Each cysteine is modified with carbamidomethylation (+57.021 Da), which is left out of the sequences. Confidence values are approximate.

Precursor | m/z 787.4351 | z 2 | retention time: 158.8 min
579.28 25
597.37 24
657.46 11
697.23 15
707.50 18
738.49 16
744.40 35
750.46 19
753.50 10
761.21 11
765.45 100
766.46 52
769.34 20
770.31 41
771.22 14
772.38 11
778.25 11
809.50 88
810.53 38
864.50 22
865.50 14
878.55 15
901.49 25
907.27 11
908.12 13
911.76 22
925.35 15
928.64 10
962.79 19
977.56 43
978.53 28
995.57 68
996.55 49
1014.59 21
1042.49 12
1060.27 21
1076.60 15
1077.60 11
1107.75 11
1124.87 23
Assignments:
579.28  y5 or b6-H2O
597.37  b6
765.45  y6
766.46  y6 13C
809.50  b8
810.53  b8 13C
864.50  y7
865.50  y7 13C
977.56  y8
978.53  y8 13C
995.57  b9
996.55  b9 13C
1076.60  y9
1077.60  y9 13C
Top hit: LSPAEVLVWGLQVY
Probability correct: 90%
Molecular formula: C76H116N16O20
Backbone bonds with an ion: 5 of 13
Stretches of unproven order: L1-E5, G10-Y14

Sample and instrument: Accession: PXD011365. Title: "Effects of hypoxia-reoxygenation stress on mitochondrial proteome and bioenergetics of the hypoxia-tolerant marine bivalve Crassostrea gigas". Sample source (organism): Magallana gigas. Digested with trypsin. The method of fragmentation was CID. Fragment m/z values are accurate only to about 0.5.